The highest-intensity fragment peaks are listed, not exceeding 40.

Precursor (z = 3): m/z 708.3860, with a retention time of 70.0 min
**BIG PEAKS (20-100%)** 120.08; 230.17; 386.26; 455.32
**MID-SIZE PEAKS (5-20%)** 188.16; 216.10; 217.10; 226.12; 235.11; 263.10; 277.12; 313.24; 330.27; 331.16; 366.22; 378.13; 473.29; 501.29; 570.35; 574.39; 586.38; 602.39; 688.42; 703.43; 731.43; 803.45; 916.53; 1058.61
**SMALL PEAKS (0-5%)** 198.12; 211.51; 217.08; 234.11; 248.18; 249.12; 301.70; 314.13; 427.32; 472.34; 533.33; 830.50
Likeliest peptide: FDDPK[+229.1629]FEVIDK[+229.1629]PQS (0.99)
Mods: a TMT 6/10/11-plex tag on K5 and a TMT 6/10/11-plex tag on K11 | Molecular formula: C92[13C]8H153N19[15N]2O29 | Calculated mass: 2122.1352 Da | Share of listed intensity explained: 63% | Bonds covered: 7 of 13 | Taxon: Mus musculus
Assignments:
- immonium F, 120.08
- y2-18, 216.10
- y2-17, 217.08
- tag ion, 230.17
- y2, 234.11
- a2, 235.11
- b2, 263.10
- y3-17, 314.13
- y3, 331.16
- b3, 378.13
- DPK[+229.1629] internal, 570.35
- IDK[+229.1629] internal, 586.38
- PK[+229.1629]F internal, 602.39
- y4, 688.42
- PK[+229.1629]FE internal, 731.43
- y5, 803.45
- PK[+229.1629]FEV internal, 830.50
- y6, 916.53

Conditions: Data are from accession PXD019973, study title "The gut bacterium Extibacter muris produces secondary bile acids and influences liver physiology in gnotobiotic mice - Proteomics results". The sample derives from Mus musculus. Sample conditions: material: liver. The protease used was trypsin. Note that the instrument was Q Exactive HF.